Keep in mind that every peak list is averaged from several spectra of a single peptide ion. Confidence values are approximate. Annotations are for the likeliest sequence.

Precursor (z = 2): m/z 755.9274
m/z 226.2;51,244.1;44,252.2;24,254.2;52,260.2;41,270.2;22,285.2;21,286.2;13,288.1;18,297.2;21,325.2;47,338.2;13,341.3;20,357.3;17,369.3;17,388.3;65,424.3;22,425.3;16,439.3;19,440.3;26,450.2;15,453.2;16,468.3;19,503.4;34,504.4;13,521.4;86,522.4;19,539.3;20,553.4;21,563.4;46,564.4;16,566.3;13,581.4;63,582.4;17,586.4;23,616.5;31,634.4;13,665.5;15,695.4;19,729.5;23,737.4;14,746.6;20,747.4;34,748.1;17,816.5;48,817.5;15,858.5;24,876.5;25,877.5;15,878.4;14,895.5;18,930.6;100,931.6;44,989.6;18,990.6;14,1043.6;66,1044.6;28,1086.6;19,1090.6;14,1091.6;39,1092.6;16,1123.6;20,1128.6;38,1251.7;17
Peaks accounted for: 260.2: y2 +LK | 388.3: y4 +GA | 503.4: y5 +D | 616.5: y6 +L | 729.5: y7 +L | 816.5: y8 +S | 930.6: y9 +N | 1043.6: y10 +L | 586.4: y11++ +K | 468.3: b4 | 581.4: b5 +L | 695.4: b6 +N | 895.5: b8 +SL | 1123.6: b10 +LD | 1251.7: b12 +GA | 450.2: b4-H2O | 563.4: b5-H2O | 440.3: a4 | 553.4: a5 | 747.4: parent-H2O++ | 504.4: y5 M+1 | 582.4: b5 M+1 | 817.5: y8 M+1 | 931.6: y9 M+1 | 1044.6: y10 M+1
Hits: {"Q[-17.0265]LDKLNSLLDGALK": "high"}
Calculated monoisotopic mass: 1509.8403 Da | Share of listed intensity explained: 48% | Bond coverage: 9 of 13 | Protein match: Uncharacterized protein YggE (yggE, P0ADS6) | Position in protein: 121-134 | Organism: Escherichia coli

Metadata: The biological source of the sample is Escherichia coli. The fragmentation method was HCD. Fragments were measured at unit resolution, so match them within 0.5 m/z.